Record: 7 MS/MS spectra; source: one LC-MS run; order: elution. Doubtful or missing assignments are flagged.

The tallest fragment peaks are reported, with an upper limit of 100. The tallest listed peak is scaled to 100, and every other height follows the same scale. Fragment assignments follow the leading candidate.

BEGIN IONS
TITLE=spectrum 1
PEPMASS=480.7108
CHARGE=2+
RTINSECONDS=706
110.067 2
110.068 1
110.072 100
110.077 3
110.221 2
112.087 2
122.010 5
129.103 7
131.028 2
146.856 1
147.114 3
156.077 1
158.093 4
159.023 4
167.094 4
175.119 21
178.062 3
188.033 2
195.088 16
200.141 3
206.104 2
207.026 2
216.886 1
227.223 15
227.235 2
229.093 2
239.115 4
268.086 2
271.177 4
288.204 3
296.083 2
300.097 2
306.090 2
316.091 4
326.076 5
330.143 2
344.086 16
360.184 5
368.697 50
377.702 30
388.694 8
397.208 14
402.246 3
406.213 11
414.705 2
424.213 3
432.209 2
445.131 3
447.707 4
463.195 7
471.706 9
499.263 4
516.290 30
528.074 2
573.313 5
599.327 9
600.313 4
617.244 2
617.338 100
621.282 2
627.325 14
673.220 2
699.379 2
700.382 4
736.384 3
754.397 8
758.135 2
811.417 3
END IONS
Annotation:
m/z 175.119: y1+ +R
m/z 288.204: y2+ +L
m/z 402.246: y3+ +N
m/z 516.290: y4+ +N
m/z 617.338: y5+ +T
m/z 754.397: y6+ +H
m/z 377.702: y6++
m/z 811.417: y7+ +G
m/z 406.213: y7++
m/z 207.026: b2+ +C[+45.9877]G
m/z 344.086: b3+ +H
m/z 445.131: b4+ +T
m/z 673.220: b6+ +NN
m/z 158.093: y1-NH3+
m/z 271.177: y2-NH3+
m/z 499.263: y4-NH3+
m/z 599.327: y5-H2O+
m/z 600.313: y5-NH3+
m/z 736.384: y6-H2O+
m/z 368.697: y6-H2O++
m/z 397.208: y7-H2O++
m/z 326.076: b3-H2O+
m/z 122.010: a1+
m/z 316.091: a3+
m/z 471.706: parent-H2O++
m/z 167.094: int(GH-CO)
m/z 195.088: int(GH)
m/z 229.093: int(NN)
m/z 239.115: int(HT)
m/z 330.143: int(TNN)
m/z 110.072: immonium H
m/z 112.087: immonium R-NH3
Assignment: C[+45.9877]GHTNNLR [high, 90%]

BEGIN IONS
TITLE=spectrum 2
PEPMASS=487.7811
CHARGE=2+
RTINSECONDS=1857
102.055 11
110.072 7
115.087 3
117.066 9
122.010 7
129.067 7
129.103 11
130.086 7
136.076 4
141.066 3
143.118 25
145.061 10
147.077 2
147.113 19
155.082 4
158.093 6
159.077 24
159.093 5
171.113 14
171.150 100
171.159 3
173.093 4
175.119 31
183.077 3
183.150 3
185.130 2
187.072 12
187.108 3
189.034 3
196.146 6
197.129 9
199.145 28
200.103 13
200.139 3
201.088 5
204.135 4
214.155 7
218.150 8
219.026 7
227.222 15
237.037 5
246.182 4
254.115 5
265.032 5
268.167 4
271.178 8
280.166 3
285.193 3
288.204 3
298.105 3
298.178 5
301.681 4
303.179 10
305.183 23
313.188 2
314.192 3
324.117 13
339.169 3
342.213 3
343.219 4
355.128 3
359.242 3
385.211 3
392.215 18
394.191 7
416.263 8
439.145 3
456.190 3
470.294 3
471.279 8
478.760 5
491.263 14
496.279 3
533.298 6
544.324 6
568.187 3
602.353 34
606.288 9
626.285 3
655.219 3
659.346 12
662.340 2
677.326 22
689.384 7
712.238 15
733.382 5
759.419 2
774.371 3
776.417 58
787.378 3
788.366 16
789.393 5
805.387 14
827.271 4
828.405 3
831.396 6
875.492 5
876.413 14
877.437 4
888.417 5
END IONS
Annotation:
m/z 147.113: y1+ +K
m/z 204.135: y2+ +G
m/z 305.183: y3+ +T
m/z 392.215: y4+ +S
m/z 602.353: y6+ +PL
m/z 301.681: y6++
m/z 689.384: y7+ +S
m/z 776.417: y8+ +S
m/z 875.492: y9+ +V
m/z 199.145: b2+ +VV
m/z 129.103: y1-H2O+
m/z 130.086: y1-NH3+
m/z 187.108: y2-NH3+
m/z 268.167: b3-H2O+
m/z 171.150: a2+
m/z 280.166: int(SPL-H2O)
m/z 298.178: int(SPL)
m/z 385.211: int(SSPL)
Assignment: VVSSPLSTGK [very high, 99%]
PTMs: none
Specificity: one end was not made by the enzyme

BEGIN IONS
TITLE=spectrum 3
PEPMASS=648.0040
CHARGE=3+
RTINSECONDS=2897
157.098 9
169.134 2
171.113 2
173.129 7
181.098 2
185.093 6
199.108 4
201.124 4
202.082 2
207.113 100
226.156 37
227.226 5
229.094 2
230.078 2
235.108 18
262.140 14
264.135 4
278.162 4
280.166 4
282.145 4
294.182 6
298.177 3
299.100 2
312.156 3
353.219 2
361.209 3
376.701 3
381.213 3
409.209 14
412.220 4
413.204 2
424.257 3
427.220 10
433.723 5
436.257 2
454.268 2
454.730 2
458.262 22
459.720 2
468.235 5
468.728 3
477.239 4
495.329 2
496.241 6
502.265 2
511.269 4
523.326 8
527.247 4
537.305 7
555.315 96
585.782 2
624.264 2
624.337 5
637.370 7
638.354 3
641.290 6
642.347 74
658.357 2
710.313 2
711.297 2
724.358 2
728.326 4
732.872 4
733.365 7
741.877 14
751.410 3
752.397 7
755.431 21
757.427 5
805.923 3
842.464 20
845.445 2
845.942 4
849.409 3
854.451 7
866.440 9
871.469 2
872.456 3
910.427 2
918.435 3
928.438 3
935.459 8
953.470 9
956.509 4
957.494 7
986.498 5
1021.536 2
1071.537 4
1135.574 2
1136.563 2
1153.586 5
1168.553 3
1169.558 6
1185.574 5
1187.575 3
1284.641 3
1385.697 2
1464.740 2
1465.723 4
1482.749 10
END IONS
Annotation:
m/z 262.140: y2+ +DK
m/z 361.209: y3+ +V
m/z 458.262: y4+ +P
m/z 555.315: y5+ +P
m/z 278.162: y5++
m/z 642.347: y6+ +S
m/z 755.431: y7+ +I
m/z 842.464: y8+ +S
m/z 956.509: y9+ +N
m/z 1071.537: y10+ +N[+0.9840]
m/z 1185.574: y11+ +N
m/z 1284.641: y12+ +V
m/z 1385.697: y13+ +T
m/z 1482.749: y14+ +P
m/z 741.877: y14++
m/z 805.923: y15++ +K
m/z 854.451: y16++ +P
m/z 235.108: b2+ +AY
m/z 658.357: b6+
m/z 757.427: b7+ +V
m/z 871.469: b8+ +N
m/z 986.498: b9+ +N[+0.9840]
m/z 1187.575: b11+ +NS
m/z 537.305: y5-H2O+
m/z 624.337: y6-H2O+
m/z 1168.553: y11-NH3+
m/z 1464.740: y14-H2O+
m/z 1465.723: y14-NH3+
m/z 732.872: y14-H2O++
m/z 733.365: y14-NH3++
m/z 845.445: y16-H2O++
m/z 845.942: y16-NH3++
m/z 1169.558: b11-H2O+
m/z 585.782: b11-NH3++
m/z 207.113: a2+
m/z 157.098: int(SP-CO)
m/z 171.113: int(PT-CO)
m/z 173.129: int(TV-CO)
m/z 181.098: int(PT-H2O)
m/z 185.093: int(SP)
m/z 199.108: int(PT)
m/z 201.124: int(TV)
m/z 202.082: int(NS)
m/z 226.156: int(PK)
m/z 230.078: int(NN[+0.9840])
m/z 264.135: int(SPP-H2O)
m/z 280.166: int(PTV-H2O)
m/z 282.145: int(SPP)
m/z 294.182: int(PPV)
m/z 298.177: int(PTV)
m/z 312.156: int(PVD)
m/z 381.213: int(SPPV)
m/z 409.209: int(PPVD)
m/z 412.220: int(PTVN)
m/z 424.257: int(PKPT)
m/z 523.326: int(PKPTV)
m/z 527.247: int(PTVNN[+0.9840])
m/z 637.370: int(PKPTVN)
m/z 641.290: int(PTVNN[+0.9840]N)
Assignment: AYPKPTVNN[+0.9840]NSISPPVDK [high, 85%]; or AYPKPTVN[+0.9840]NNSISPPVDK [very low, 5%]; or AYPKPTVNNN[+0.9840]SISPPVDK [very low, 5%]
These differ only in where the modification sits.
PTMs: deamidation on N9

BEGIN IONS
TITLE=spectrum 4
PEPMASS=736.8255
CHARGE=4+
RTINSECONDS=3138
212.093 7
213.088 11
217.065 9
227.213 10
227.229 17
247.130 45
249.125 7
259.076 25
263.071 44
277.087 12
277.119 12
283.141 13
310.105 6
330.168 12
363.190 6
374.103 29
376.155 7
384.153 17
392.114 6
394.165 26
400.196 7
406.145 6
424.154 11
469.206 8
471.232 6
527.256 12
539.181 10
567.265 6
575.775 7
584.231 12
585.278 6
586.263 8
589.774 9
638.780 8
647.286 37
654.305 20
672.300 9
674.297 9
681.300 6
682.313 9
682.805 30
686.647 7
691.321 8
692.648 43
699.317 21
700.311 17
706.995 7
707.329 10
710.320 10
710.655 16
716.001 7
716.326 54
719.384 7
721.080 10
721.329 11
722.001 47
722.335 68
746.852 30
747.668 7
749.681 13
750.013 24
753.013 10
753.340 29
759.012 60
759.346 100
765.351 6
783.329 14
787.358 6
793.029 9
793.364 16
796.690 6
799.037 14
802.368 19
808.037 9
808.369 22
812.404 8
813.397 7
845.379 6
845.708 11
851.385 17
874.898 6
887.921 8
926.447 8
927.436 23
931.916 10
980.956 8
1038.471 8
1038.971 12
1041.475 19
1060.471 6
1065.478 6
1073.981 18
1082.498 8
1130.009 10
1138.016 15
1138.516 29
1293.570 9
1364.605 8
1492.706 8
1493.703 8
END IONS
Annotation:
m/z 247.130: y2+ +DI
m/z 394.165: y3+ +M[+15.9949]
m/z 400.196: b3+ +RNE
m/z 471.232: b4+ +A
m/z 585.278: b5+ +N
m/z 699.317: b6+ +N
m/z 812.404: b7+ +I
m/z 927.436: b8+ +N[+0.9840]
m/z 1041.475: b9+ +N
m/z 589.774: b10++ +H
m/z 1293.570: b11+ +D
m/z 647.286: b11++
m/z 1364.605: b12+ +A
m/z 682.805: b12++
m/z 1492.706: b13+ +K
m/z 746.852: b13++
m/z 887.921: b16++ +PGQ
m/z 980.956: b18++ +GE
m/z 654.305: b18+++
m/z 1038.471: b19++ +D
m/z 692.648: b19+++
m/z 1073.981: b20++ +A
m/z 716.326: b20+++
m/z 1138.016: b21++ +Q
m/z 759.012: b21+++
m/z 808.037: b22+++ +F
m/z 330.168: y3-CH4SO+
m/z 376.155: y3-H2O+
m/z 567.265: b5-H2O+
m/z 638.780: b11-NH3++
m/z 674.297: b12-NH3++
m/z 1065.478: b20-NH3++
m/z 283.141: int(PGQ)
m/z 374.103: int(EM[+15.9949]D-H2O)
m/z 392.114: int(EM[+15.9949]D)
m/z 406.145: int(FEM[+15.9949]-H2O)
m/z 424.154: int(FEM[+15.9949])
m/z 469.206: int(PGQGE)
m/z 539.181: int(FEM[+15.9949]D)
m/z 584.231: int(PGQGED)
m/z 759.346: b21+++ isotope
m/z 808.369: b22+++ isotope
m/z 1038.971: b19++ isotope
m/z 1138.516: b21++ isotope
m/z 1493.703: b13+ isotope
Assignment: RNEANNIN[+0.9840]NHDAKPGQGEDAQFEM[+15.9949]DI [low, 60%]; or RNEANNINN[+0.9840]HDAKPGQGEDAQFEM[+15.9949]DI [very low, 15%]; or RNEANN[+0.9840]INNHDAKPGQGEDAQFEM[+15.9949]DI [very low, 15%]; or RNEAN[+0.9840]NINNHDAKPGQGEDAQFEM[+15.9949]DI [very low, 10%]
These differ only in where the modification sits.

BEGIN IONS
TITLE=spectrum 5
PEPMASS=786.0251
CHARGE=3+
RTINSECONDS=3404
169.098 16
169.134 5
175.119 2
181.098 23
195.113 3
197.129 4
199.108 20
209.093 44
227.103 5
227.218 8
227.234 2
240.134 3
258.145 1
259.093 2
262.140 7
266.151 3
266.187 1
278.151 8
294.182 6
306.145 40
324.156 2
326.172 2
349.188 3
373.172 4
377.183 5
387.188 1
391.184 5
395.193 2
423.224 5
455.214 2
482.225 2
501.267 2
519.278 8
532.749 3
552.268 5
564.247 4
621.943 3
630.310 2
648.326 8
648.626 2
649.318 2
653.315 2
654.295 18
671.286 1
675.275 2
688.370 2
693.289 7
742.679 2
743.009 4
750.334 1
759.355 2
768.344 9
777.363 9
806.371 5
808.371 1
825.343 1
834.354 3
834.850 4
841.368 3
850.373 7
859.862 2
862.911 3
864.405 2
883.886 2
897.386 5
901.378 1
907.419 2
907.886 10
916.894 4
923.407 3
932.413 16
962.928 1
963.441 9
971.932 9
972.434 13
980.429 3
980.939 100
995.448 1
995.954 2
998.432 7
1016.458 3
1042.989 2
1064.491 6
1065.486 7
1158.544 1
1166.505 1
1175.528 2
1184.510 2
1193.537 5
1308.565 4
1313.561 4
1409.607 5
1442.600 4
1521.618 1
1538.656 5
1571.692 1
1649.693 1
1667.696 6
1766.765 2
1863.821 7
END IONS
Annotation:
m/z 262.140: y2+ +DK
m/z 391.184: y3+ +E
m/z 519.278: y4+ +K
m/z 648.326: y5+ +E
m/z 777.363: y6+ +E
m/z 963.441: y7+ +W
m/z 482.225: y7++
m/z 1064.491: y8+ +T
m/z 532.749: y8++
m/z 1193.537: y9+ +E
m/z 1308.565: y10+ +D
m/z 1409.607: y11+ +T
m/z 1538.656: y12+ +E
m/z 1667.696: y13+ +E
m/z 834.354: y13++
m/z 1766.765: y14+ +V
m/z 883.886: y14++
m/z 1863.821: y15+ +P
m/z 932.413: y15++
m/z 980.939: y16++ +P
m/z 1016.458: y17++ +A
m/z 742.679: y19+++ +PP
m/z 227.103: b2+ +EP
m/z 324.156: b3+ +P
m/z 395.193: b4+ +A
m/z 688.370: b7+ +PPV
m/z 373.172: y3-H2O+
m/z 501.267: y4-H2O+
m/z 630.310: y5-H2O+
m/z 759.355: y6-H2O+
m/z 1175.528: y9-H2O+
m/z 1521.618: y12-NH3+
m/z 1649.693: y13-H2O+
m/z 825.343: y13-H2O++
m/z 923.407: y15-H2O++
m/z 971.932: y16-H2O++
m/z 972.434: y16-NH3++
m/z 209.093: b2-H2O+
m/z 306.145: b3-H2O+
m/z 377.183: b4-H2O+
m/z 199.108: a2+
m/z 169.098: int(PA)
m/z 169.134: int(PV-CO)
m/z 195.113: int(PP)
m/z 197.129: int(PV)
m/z 240.134: int(EK-H2O)
m/z 258.145: int(EK)
m/z 259.093: int(EE)
m/z 266.151: int(PPA)
m/z 294.182: int(PPV)
m/z 326.172: int(PVE)
m/z 387.188: int(EEK)
m/z 423.224: int(PPVE)
m/z 455.214: int(PVEE)
m/z 552.268: int(PPVEE)
m/z 653.315: int(PPVEET)
m/z 671.286: int(PVEETD)
m/z 743.009: y19+++ isotope
m/z 834.850: y13++ isotope
m/z 1065.486: y8+ isotope
Assignment: EPPAPPVEETDETWEEKEDK via the M+1 peak [very high, 99%]
PTMs: none

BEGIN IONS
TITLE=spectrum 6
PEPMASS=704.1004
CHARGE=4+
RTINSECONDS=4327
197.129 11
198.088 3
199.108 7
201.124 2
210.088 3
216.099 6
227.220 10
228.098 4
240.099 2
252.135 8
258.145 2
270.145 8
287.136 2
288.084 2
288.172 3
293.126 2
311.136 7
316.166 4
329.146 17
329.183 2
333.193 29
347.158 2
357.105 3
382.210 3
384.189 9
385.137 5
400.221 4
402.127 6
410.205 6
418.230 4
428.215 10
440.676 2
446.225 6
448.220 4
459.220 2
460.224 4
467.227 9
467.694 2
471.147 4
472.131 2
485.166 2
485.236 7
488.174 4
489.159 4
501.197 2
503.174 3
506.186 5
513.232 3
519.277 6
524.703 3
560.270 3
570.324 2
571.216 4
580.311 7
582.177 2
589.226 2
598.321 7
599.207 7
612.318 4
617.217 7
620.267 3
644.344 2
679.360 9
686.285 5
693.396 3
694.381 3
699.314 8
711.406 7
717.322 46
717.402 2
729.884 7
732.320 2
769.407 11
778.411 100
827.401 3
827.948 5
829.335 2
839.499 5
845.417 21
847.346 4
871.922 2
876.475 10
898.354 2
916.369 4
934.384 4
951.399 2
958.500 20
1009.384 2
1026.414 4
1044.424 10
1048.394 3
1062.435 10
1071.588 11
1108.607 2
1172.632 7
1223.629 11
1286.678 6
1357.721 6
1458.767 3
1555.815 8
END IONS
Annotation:
m/z 333.193: y2+ +WK
m/z 448.220: y3+ +D
m/z 620.267: y5+ +GD
m/z 717.322: y6+ +P
m/z 845.417: y7+ +K
m/z 958.500: y8+ +I
m/z 1071.588: y9+ +I
m/z 1172.632: y10+ +T
m/z 1286.678: y11+ +N
m/z 1357.721: y12+ +A
m/z 679.360: y12++
m/z 1458.767: y13+ +T
m/z 729.884: y13++
m/z 1555.815: y14+ +P
m/z 778.411: y14++
m/z 519.277: y14+++
m/z 827.948: y15++ +V
m/z 876.475: y16++ +P
m/z 347.158: b4+
m/z 446.225: b5+ +V
m/z 560.270: b6+ +N
m/z 732.320: b8+ +N[+0.9840]G
m/z 316.166: y2-NH3+
m/z 216.099: y3-NH3++
m/z 699.314: y6-H2O+
m/z 827.401: y7-H2O+
m/z 769.407: y14-H2O++
m/z 228.098: b3-H2O+
m/z 329.146: b4-H2O+
m/z 428.215: b5-H2O+
m/z 829.335: b9-NH3+
m/z 916.369: b10-NH3+
m/z 1044.424: b11-NH3+
m/z 418.230: a5+
m/z 197.129: int(PV)
m/z 199.108: int(PT)
m/z 201.124: int(TV)
m/z 252.135: int(PTA-H2O)
m/z 270.145: int(PTA)
m/z 287.136: int(TAN)
m/z 288.084: int(GDD)
m/z 329.183: int(NTI)
m/z 384.189: int(PTAN)
m/z 385.137: int(PGDD)
m/z 400.221: int(ANTI)
m/z 485.236: int(PTANT)
m/z 571.216: int(PGDDW)
m/z 580.311: int(PVPTAN)
m/z 598.321: int(PTANTI)
Assignment: ASSTVNN[+0.9840]GNSQPVPTANTIIKPGDDWK via the M+1 peak [high, 85%]
PTMs: deamidation on N7

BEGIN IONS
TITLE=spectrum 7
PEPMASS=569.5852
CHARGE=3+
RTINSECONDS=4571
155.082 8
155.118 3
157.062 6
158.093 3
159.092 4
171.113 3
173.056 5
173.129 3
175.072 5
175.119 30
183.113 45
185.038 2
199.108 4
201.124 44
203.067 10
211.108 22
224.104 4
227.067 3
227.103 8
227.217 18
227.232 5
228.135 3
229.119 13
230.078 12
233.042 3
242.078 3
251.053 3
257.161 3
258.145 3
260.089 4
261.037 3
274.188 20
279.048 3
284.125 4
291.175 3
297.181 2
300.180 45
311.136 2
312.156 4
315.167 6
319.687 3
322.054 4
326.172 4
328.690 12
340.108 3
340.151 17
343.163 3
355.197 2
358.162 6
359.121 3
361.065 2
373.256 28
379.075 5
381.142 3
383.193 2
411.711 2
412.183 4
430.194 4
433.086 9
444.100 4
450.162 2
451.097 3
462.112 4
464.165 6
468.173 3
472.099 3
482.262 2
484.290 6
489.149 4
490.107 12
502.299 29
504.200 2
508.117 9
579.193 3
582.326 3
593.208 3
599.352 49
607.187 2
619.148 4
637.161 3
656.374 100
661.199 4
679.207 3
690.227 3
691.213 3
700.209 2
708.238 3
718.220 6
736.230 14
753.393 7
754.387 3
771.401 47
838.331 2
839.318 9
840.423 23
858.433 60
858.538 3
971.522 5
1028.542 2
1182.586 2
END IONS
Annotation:
m/z 175.119: y1+ +R
m/z 274.188: y2+ +V
m/z 373.256: y3+ +V
m/z 502.299: y4+ +E
m/z 599.352: y5+ +P
m/z 300.180: y5++
m/z 656.374: y6+ +G
m/z 328.690: y6++
m/z 771.401: y7+ +D
m/z 858.433: y8+ +S
m/z 971.522: y9+ +L
m/z 1028.542: y10+ +G
m/z 229.119: b2+ +EV
m/z 358.162: b3+ +E
m/z 679.207: b6+ +C[+45.9877]N[+0.9840]G
m/z 736.230: b7+ +G
m/z 158.093: y1-NH3+
m/z 257.161: y2-NH3+
m/z 484.290: y4-H2O+
m/z 582.326: y5-NH3+
m/z 291.175: y5-H2O++
m/z 319.687: y6-H2O++
m/z 753.393: y7-H2O+
m/z 840.423: y8-H2O+
m/z 1182.586: y12-H2O+
m/z 211.108: b2-H2O+
m/z 340.151: b3-H2O+
m/z 489.149: b4-H2O+
m/z 661.199: b6-H2O+
m/z 718.220: b7-H2O+
m/z 201.124: a2+
m/z 708.238: a7+
m/z 155.082: int(GP)
m/z 171.113: int(GL)
m/z 173.056: int(N[+0.9840]G)
m/z 175.072: int(SD-CO)
m/z 199.108: int(PE-CO)
m/z 203.067: int(SD)
m/z 227.103: int(PE)
m/z 228.135: int(GGL)
m/z 230.078: int(N[+0.9840]GG)
m/z 242.078: int(SDG-H2O)
m/z 251.053: int(EC[+45.9877]-CO)
m/z 258.145: int(GLS)
m/z 260.089: int(SDG)
m/z 261.037: int(EC[+45.9877]-H2O)
m/z 279.048: int(EC[+45.9877])
m/z 284.125: int(GPE)
m/z 315.167: int(GGLS)
m/z 322.054: int(C[+45.9877]N[+0.9840]G)
m/z 326.172: int(PEV)
m/z 343.163: int(N[+0.9840]GGL)
m/z 379.075: int(C[+45.9877]N[+0.9840]GG)
m/z 383.193: int(GPEV)
m/z 451.097: int(EC[+45.9877]N[+0.9840]G)
Assignment: EVEC[+45.9877]N[+0.9840]GGLSDGPEVVR [high, 90%]

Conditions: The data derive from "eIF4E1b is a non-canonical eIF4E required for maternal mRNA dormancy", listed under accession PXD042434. Taxonomy: Danio rerio. The digestion used trypsin. Fragmentation type: HCD.